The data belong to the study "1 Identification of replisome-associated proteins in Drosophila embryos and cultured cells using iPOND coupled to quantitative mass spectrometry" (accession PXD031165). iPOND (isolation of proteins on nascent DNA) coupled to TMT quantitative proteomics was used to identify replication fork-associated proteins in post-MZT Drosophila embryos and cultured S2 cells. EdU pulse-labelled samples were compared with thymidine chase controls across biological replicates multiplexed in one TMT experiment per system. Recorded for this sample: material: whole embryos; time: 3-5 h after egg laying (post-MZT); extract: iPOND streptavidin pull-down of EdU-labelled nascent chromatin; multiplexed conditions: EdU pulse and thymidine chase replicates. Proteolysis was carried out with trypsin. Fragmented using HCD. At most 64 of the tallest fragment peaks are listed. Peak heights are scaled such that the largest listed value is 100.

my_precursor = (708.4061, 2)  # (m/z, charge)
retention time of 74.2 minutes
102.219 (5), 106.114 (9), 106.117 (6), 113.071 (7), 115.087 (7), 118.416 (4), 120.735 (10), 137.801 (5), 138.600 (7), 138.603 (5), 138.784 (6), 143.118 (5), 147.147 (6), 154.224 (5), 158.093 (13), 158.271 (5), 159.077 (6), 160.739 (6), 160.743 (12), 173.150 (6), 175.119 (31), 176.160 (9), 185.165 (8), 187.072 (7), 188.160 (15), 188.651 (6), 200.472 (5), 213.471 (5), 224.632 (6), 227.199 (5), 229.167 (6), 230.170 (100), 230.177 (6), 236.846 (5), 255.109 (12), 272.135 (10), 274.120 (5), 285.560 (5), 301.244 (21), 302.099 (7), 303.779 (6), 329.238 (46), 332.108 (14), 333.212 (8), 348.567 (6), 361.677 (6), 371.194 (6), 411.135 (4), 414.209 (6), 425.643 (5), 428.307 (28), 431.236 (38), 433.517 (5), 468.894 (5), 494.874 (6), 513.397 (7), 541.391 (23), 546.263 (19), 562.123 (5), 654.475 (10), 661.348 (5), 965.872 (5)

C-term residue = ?
Arginine, symbol R.

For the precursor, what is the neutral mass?
The m/z less the proton mass (1.00728), all multiplied by 2, is 1414.798 Da.

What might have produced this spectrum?
(+229.16)-VVLLTDDAANR
Confidence: high

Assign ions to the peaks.
y_1-NH3 = 158.093 | y_1 = 175.119 | tag ion = 230.170 | y_2-NH3 = 272.135 | a_1 = 301.244 | int(DDA) = 302.099 | b_1 = 329.238 | int(TDD) = 332.108 | y_4-NH3 = 414.209 | b_2 = 428.307 | y_4 = 431.236 | a_3 = 513.397 | b_3 = 541.391 | y_5 = 546.263 | b_4 = 654.475